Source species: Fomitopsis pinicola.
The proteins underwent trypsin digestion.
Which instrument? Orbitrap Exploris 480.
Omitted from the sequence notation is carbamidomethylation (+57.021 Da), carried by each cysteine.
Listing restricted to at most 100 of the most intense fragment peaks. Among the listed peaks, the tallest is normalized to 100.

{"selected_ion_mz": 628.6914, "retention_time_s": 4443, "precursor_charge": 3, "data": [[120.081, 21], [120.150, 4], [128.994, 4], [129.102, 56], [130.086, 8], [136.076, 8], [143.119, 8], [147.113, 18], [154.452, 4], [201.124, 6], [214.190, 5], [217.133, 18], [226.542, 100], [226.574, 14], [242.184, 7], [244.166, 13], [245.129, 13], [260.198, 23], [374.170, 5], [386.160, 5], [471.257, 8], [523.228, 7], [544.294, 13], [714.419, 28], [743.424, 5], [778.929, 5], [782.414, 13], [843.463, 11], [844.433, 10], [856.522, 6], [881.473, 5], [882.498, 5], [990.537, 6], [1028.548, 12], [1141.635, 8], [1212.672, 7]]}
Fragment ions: 147.113: y1 +K, 260.198: y2 +L, 782.414: y7, 881.473: y8 +V, 1028.548: y9 +F, 1141.635: y10 +I, 1212.672: y11 +A, 242.184: b2 +KL, 743.424: b7, 856.522: b8 +I, 129.102: y1-H2O, 130.086: y1-NH3, 214.190: a2, 120.081: immonium F
Sequence: KLTTDLAIFVHNVGDLK (confidence 0.99)
PTMs: none | Calculated mass: 1883.0516 Da | Share of listed intensity explained: 40% | Cleavages seen: 8 of 16 | Protein: Uncharacterized protein (FOMPIDRAFT_1118373, S8EBX1) | Location: 146-162 | Measured neutral mass: 1883.052 Da